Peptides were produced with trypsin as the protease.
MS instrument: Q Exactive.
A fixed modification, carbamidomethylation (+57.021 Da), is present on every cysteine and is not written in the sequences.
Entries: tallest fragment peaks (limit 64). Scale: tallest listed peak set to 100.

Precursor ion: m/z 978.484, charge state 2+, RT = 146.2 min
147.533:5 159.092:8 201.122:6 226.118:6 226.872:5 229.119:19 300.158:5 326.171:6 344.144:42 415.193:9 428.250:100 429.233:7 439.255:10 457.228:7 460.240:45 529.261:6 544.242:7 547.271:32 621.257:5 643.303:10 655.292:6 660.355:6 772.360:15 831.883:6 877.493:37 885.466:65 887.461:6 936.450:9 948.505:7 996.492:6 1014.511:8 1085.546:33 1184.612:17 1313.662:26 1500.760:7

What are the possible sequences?
VEDLWEVAEPQLSPSEK
Chance of being right: 0.99

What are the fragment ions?
159.092 → imm. W
201.122 → a2
226.118 → internal-PQ
229.119 → b2
344.144 → b3
429.233 → a4
457.228 → b4
460.240 → y4
529.261 → y5-H2O
544.242 → internal-EDLW
547.271 → y5
643.303 → b5
660.355 → y6
772.360 → b6
885.466 → y8
996.492 → y9-H2O
1014.511 → y9
1085.546 → y10
1184.612 → y11
1313.662 → y12

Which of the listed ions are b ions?
b2, b3, b4, b5 and b6.

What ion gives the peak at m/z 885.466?
The ion y8 accounts for m/z 885.466: the last 8 residues (PQLSPSEK), charge 1+.

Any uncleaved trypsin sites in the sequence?
No.